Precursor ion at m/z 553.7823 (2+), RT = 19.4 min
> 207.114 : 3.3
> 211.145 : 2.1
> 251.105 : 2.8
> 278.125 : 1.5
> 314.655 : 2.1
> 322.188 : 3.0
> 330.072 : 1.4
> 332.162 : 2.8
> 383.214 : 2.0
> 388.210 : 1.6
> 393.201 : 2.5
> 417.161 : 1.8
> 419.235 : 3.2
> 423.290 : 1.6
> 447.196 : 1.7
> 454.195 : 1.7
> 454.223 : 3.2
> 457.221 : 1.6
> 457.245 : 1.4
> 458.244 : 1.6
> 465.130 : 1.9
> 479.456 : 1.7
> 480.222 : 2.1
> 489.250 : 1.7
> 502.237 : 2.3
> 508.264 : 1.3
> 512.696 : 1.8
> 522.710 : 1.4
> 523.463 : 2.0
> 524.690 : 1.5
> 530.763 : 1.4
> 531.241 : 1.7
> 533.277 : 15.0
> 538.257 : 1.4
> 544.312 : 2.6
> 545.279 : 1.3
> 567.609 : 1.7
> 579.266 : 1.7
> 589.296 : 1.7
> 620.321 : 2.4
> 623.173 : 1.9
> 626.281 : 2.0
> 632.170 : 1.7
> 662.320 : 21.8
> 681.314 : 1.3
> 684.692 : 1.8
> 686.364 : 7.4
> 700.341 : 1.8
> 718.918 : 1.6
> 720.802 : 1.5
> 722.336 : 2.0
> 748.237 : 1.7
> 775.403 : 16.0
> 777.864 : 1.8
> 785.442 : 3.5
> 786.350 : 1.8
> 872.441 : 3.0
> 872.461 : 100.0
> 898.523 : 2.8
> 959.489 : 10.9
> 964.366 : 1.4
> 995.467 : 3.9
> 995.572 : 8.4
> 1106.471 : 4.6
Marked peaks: y2 at 322.188, y3 at 419.235, y4 at 533.277, y5 at 662.320, y6 at 775.403, y6^2 at 388.210, y7 at 872.461, y8 at 959.489, b3 at 332.162, a2 at 207.114, precursor-NH3^2 at 545.279
Peptide matches:
1. FSPLENPFR (prob. 99%)
Modifications: none
Calculated monoisotopic mass: 1105.5556 Da
Explained intensity: 61%
Bond coverage: 7 of 8
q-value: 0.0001
Species: Akkermansia muciniphila
Residues whose order the peaks leave open: F8-R9

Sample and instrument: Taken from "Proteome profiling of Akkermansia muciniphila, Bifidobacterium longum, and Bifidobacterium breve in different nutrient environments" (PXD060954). The sample material stems from Akkermansia muciniphila ATCC BAA-835. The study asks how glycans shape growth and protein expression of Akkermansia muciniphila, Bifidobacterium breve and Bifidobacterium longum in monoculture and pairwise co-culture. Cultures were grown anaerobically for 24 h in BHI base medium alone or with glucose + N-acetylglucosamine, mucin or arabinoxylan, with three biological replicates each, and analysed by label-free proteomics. The sample: strain: ATCC BAA-835; treatment: monoculture; medium: BHI base medium; material: cell pellet; time: 24 h. Proteins were subjected to digestion with trypsin. The instrument was timsTOF Pro.